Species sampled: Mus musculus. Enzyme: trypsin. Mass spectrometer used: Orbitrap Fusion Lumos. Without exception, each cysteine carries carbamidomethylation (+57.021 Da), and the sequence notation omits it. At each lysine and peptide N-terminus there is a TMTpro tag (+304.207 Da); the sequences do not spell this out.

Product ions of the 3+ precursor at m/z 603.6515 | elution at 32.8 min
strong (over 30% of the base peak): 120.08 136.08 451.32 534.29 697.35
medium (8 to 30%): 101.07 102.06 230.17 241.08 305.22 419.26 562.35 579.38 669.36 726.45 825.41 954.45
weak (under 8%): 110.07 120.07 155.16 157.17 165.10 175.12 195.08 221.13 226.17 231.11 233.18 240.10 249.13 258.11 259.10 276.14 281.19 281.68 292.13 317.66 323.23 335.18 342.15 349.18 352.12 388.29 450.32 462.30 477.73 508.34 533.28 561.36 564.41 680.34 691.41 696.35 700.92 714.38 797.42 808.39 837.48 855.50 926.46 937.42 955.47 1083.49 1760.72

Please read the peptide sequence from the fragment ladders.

For precursor m/z 603.6515 and charge 3+: neutral mass 1807.933 Da.

Here is the y series, read from the C-terminus and starting from water plus a proton (19.018):
y1 451.32: +432.30 = K(+304.21)
y2 579.38: +128.06 = Q
y3 726.45: +147.07 = F
Beyond the last y ion, up to the whole peptide (MH+): 1082.49 = an unassigned stretch

b series, N-terminal residue first, counted from a proton (1.007):
b1 419.26: +418.25 = N with the terminal +304.21
b2 534.29: +115.03 = D
b3 697.35: +163.06 = Y
b4 825.41: +128.06 = Q
b5 954.45: +129.04 = E
b6 1083.49: +129.04 = E
From the end of the b ladder to the whole peptide (MH+, less water): 707.44 = an unassigned stretch

The matching sequence is NDYQEEFQK, which has a calculated mass of 1807.924 Da.

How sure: confident, 99%
Interpreted peaks:
- 101.07: immonium Q
- 102.06: immonium E
- 120.08: immonium F
- 136.08: immonium Y
- 226.17: y1++
- 240.10: internal QE-H2O
- 241.08: internal EE-H2O
- 258.11: internal QE
- 259.10: internal EE
- 276.14: internal FQ
- 281.68: y2-NH3++
- 292.13: internal YQ
- 305.22: tag ion
- 419.26: b1+
- 451.32: y1+
- 534.29: b2+
- 562.35: y2-NH3+
- 579.38: y2+
- 669.36: a3+
- 697.35: b3+
- 726.45: y3+
- 797.42: a4+
- 825.41: b4+
- 837.48: y4-H2O+
- 926.46: a5+
- 937.42: b5-NH3+
- 954.45: b5+
- 1083.49: b6+